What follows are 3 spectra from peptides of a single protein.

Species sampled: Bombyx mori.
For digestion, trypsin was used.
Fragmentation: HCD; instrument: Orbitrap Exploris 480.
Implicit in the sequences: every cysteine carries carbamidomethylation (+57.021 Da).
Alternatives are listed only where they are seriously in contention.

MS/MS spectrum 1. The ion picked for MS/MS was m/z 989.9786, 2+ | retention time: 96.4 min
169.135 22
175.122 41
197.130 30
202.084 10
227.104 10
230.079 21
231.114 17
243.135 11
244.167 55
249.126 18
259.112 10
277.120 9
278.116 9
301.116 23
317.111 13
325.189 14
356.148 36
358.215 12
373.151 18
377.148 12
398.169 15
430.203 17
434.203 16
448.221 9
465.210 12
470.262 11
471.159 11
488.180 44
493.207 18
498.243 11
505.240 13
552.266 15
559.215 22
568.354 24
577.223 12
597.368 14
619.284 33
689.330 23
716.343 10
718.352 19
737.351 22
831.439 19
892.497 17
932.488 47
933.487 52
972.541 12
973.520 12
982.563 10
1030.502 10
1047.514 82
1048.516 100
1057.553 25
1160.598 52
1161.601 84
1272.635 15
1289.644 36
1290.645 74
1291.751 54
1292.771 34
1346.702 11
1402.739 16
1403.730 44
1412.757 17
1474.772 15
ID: EFNDALELDTIVNASGDR (very strong)
Assignments:
169.135 22 ?
175.122 41 y1
197.130 30 ?
202.084 10 ?
227.104 10 ?
230.079 21 ?
231.114 17 ?
243.135 11 ?
244.167 55 ?
249.126 18 a2
259.112 10 b2-H2O
277.120 9 b2
278.116 9 ?
301.116 23 int(NDA)
317.111 13 ?
325.189 14 ?
356.148 36 ?
358.215 12 ?
373.151 18 b3-H2O
377.148 12 int(FND)
398.169 15 ?
430.203 17 ?
434.203 16 y4
448.221 9 ?
465.210 12 ?
470.262 11 ?
471.159 11 ?
488.180 44 b4-H2O
493.207 18 ?
498.243 11 ?
505.240 13 y5
552.266 15 ?
559.215 22 b5-H2O
568.354 24 ?
577.223 12 ?
597.368 14 ?
619.284 33 y6
689.330 23 ?
716.343 10 ?
718.352 19 y7
737.351 22 ?
831.439 19 y8
892.497 17 ?
932.488 47 y9
933.487 52 y9 13C
972.541 12 ?
973.520 12 ?
982.563 10 ?
1030.502 10 ?
1047.514 82 y10
1048.516 100 y10 13C
1057.553 25 ?
1160.598 52 y11
1161.601 84 ?
1272.635 15 ?
1289.644 36 y12
1290.645 74 ?
1291.751 54 ?
1292.771 34 ?
1346.702 11 ?
1402.739 16 y13
1403.730 44 ?
1412.757 17 ?
1474.772 15 ?

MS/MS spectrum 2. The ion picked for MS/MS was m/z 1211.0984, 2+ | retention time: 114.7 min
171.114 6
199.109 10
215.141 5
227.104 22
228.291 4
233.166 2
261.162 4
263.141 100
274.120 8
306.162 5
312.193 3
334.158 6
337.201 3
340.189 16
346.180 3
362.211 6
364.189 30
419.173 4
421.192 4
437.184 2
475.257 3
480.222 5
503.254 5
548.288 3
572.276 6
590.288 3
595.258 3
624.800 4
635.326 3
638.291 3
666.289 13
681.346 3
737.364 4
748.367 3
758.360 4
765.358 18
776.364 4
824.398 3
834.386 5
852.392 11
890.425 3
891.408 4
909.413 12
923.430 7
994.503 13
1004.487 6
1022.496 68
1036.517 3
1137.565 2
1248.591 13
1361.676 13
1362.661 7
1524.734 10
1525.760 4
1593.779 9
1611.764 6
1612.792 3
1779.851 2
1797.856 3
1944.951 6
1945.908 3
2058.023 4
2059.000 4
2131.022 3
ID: AVGHDGEVSGLPEIYSWFITPF (very strong)
Assignments:
171.114 6 b2
199.109 10 int(TP)
215.141 5 int(IT)
227.104 22 int(PE)
228.291 4 ?
233.166 2 int(FI-CO)
261.162 4 int(FI)
263.141 100 y2
274.120 8 int(SW)
306.162 5 int(WF-CO)
312.193 3 int(ITP)
334.158 6 int(WF)
337.201 3 ?
340.189 16 int(LPE)
346.180 3 y3-H2O
362.211 6 int(FIT)
364.189 30 y3
419.173 4 int(YSW-H2O)
421.192 4 int(SWF)
437.184 2 int(YSW)
475.257 3 ?
480.222 5 b5
503.254 5 int(PEIY)
548.288 3 int(WFIT)
572.276 6 ?
590.288 3 int(PEIYS)
595.258 3 ?
624.800 4 b13++
635.326 3 ?
638.291 3 a7
666.289 13 b7
681.346 3 b14++
737.364 4 a8
748.367 3 ?
758.360 4 ?
765.358 18 b8
776.364 4 int(PEIYSW)
824.398 3 a9
834.386 5 b9-H2O
852.392 11 b9
890.425 3 b17-H2O++
891.408 4 b10-H2O
909.413 12 b10
923.430 7 ?
994.503 13 a11
1004.487 6 b11-H2O
1022.496 68 b11
1036.517 3 ?
1137.565 2 ?
1248.591 13 b13
1361.676 13 b14
1362.661 7 ?
1524.734 10 b15
1525.760 4 ?
1593.779 9 b16-H2O
1611.764 6 b16
1612.792 3 ?
1779.851 2 b17-H2O
1797.856 3 b17
1944.951 6 ?
1945.908 3 ?
2058.023 4 b19
2059.000 4 ?
2131.022 3 ?

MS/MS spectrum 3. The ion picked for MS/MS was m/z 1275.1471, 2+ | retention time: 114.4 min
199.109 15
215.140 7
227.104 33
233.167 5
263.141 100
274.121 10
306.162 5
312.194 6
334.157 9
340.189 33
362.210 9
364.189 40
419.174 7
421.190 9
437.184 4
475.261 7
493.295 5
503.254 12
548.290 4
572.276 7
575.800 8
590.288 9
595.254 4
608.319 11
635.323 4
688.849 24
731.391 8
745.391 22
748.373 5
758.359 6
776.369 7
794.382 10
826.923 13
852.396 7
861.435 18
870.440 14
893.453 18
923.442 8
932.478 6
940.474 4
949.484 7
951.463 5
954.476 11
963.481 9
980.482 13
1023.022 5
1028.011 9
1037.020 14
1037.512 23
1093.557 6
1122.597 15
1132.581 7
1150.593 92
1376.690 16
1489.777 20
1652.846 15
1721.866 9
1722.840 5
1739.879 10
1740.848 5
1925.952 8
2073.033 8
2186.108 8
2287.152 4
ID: KAVGHDGEVSGLPEIYSWFITPF (very strong)
Assignments:
199.109 15 int(TP)
215.140 7 int(IT)
227.104 33 int(PE)
233.167 5 ?
263.141 100 y2
274.121 10 int(SW)
306.162 5 int(WF-CO)
312.194 6 int(ITP)
334.157 9 int(WF)
340.189 33 int(LPE)
362.210 9 int(FIT)
364.189 40 y3
419.174 7 int(YSW-H2O)
421.190 9 int(SWF)
437.184 4 int(YSW)
475.261 7 ?
493.295 5 b5
503.254 12 int(PEIY)
548.290 4 int(WFIT)
572.276 7 ?
575.800 8 b12++
590.288 9 int(PEIYS)
595.254 4 ?
608.319 11 b6
635.323 4 ?
688.849 24 b14++
731.391 8 ?
745.391 22 b15++
748.373 5 ?
758.359 6 ?
776.369 7 b8-H2O
794.382 10 b8
826.923 13 b16++
852.396 7 ?
861.435 18 b17-H2O++
870.440 14 b17++
893.453 18 b9
923.442 8 ?
932.478 6 ?
940.474 4 ?
949.484 7 ?
951.463 5 ?
954.476 11 b18-H2O++
963.481 9 b18++
980.482 13 b10
1023.022 5 ?
1028.011 9 b19-H2O++
1037.020 14 b19++
1037.512 23 b11
1093.557 6 b20++
1122.597 15 a12
1132.581 7 b12-H2O
1150.593 92 b12
1376.690 16 b14
1489.777 20 b15
1652.846 15 b16
1721.866 9 b17-H2O
1722.840 5 b17-NH3
1739.879 10 b17
1740.848 5 ?
1925.952 8 b18
2073.033 8 b19
2186.108 8 b20
2287.152 4 b21

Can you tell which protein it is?
30K protein 7 (693043, H9B440).

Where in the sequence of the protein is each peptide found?
EFNDALELDTIVNASGDR (224-241), KAVGHDGEVSGLPEIYSWFITPF (242-264), AVGHDGEVSGLPEIYSWFITPF (243-264).

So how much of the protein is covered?
Covered: 41 of 264 residues = 16%.